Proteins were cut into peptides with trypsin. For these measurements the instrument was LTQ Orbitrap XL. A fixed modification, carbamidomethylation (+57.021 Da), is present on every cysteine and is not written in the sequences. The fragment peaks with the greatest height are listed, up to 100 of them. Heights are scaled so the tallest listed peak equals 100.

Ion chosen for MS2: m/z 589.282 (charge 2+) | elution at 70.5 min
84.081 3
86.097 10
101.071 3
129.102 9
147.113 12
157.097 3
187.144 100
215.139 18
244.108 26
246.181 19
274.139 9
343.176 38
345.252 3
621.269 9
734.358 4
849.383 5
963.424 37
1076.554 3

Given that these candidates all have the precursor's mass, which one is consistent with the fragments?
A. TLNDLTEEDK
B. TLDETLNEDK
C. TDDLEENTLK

A.

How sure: 0.99
Matched peaks: 84.081 -> K-NH3 immonium, 86.097 -> L/I immonium, 129.102 -> y1-H2O, 147.113 -> y1, 187.144 -> a2, 215.139 -> b2, 621.269 -> y5, 734.358 -> y6, 849.383 -> y7, 963.424 -> y8